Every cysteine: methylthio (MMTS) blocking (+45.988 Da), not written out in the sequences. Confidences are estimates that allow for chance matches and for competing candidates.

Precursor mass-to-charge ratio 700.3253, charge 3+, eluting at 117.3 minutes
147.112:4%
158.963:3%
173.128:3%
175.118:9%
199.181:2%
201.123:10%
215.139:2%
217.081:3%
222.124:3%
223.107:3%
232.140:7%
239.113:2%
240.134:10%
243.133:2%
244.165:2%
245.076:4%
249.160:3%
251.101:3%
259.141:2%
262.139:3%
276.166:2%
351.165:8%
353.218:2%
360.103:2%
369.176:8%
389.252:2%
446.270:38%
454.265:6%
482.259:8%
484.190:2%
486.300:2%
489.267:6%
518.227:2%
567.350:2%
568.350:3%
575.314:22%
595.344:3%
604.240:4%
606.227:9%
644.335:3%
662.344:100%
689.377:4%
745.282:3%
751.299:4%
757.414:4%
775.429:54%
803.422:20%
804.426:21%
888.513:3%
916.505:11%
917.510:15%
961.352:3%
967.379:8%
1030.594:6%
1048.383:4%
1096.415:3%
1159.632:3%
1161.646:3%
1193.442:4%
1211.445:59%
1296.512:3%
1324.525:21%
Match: YSTDHFTDEDILSEGLTR
Chance of being right: 99%
Competing matches: none found
Modified residues: none
Precursor error: +2.4 ppm
Intensity explained: 67%
Cleavages seen: 13 of 17
Source protein: Trafficking protein particle complex III-specific subunit 85 (TRS85, P46944)
Position in protein: 601-618
Observed mass: 2097.954 Da
Order taken from the database: Y1-S2, T3-H5, T7-D8
Fragment assignments: 175.118 -> y1, 276.166 -> y2, 389.252 -> y3, 446.270 -> y4, 575.314 -> y5, 662.344 -> y6, 775.429 -> y7, 888.513 -> y8, 251.101 -> b2, 604.240 -> b5, 751.299 -> b6, 967.379 -> b8, 484.190 -> b8 2+, 1096.415 -> b9, 1211.445 -> b10, 606.227 -> b10 2+, 1324.525 -> b11, 259.141 -> y2-NH3, 644.335 -> y6-H2O, 757.414 -> y7-H2O, 1193.442 -> b10-H2O, 223.107 -> a2, 173.128 -> LS-CO internal, 201.123 -> LS internal, 215.139 -> LT internal, 217.081 -> TD internal, 245.076 -> DE internal, 360.103 -> DED internal

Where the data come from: The origin of the sample is Saccharomyces cerevisiae. Sample conditions: material: whole cell lysate, affinity pulldown eluate; medium: YPD; time: mid-exponential phase. Protease: trypsin. Instrument for these spectra: Q Exactive.